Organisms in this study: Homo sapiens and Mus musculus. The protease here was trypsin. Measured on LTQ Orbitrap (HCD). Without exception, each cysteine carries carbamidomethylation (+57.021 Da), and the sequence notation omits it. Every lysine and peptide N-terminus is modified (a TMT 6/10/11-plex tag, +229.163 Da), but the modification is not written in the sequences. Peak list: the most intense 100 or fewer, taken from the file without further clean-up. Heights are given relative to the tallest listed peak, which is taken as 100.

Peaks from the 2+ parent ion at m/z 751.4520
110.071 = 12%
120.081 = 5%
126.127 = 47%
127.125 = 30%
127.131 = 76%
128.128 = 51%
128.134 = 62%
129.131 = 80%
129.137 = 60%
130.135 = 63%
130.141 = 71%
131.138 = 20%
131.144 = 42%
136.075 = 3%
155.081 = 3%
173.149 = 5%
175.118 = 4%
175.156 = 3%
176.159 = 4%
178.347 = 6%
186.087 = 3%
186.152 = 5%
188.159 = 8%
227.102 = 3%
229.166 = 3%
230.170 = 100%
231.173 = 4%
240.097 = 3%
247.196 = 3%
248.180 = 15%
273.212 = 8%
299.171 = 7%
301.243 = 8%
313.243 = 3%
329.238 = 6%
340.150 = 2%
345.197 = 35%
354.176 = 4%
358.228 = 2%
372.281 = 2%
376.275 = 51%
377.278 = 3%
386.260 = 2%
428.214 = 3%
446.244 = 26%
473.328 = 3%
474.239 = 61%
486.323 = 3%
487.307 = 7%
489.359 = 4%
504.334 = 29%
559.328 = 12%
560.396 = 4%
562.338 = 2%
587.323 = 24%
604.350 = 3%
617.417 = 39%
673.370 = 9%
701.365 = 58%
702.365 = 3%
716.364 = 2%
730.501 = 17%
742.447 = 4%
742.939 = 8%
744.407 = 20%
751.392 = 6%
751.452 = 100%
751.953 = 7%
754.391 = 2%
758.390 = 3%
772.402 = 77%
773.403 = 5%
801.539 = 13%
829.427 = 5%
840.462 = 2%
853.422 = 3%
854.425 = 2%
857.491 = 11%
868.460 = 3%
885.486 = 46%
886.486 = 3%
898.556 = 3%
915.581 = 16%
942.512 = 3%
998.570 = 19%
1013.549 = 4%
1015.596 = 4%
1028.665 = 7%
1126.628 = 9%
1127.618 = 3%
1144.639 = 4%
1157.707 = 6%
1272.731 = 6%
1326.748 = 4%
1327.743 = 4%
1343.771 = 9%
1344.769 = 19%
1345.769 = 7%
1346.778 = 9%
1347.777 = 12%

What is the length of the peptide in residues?
9 residues in total.

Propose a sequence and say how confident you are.
DEINAILQK
Certainty: 0.99
Runners-up: -

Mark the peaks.
precursor++ (751.452), tag ion (230.170), reporter (129.131), b5 (772.402), reporter (127.131), reporter (130.141), reporter (130.135), reporter (128.134), b2 (474.239), reporter (129.137), b4 (701.365), reporter (128.128), y1 (376.275), reporter (126.127), b6 (885.486), reporter (131.144), y3 (617.417), b1 (345.197), reporter (127.125), y2 (504.334), a2 (446.244), b3 (587.323), a5 (744.407), reporter (131.138), b7 (998.570), y4 (730.501), y6 (915.581), y5 (801.539), a3 (559.328), a6 (857.491), b8 (1126.628), a4 (673.370), precursor-NH3++ (742.939), int. INA (299.171), y2-NH3 (487.307), precursor++ isotope (751.953), y7 (1028.665), y8 (1157.707), b5 isotope (773.403), precursor-H2O++ (742.447), tag ion isotope (231.173), b6-NH3 (868.460), y1 isotope (377.278), b6 isotope (886.486), y2-H2O (486.323), int. NA (186.087), y6-NH3 (898.556), int. EINA (428.214), b4 isotope (702.365), b5-H2O (754.391)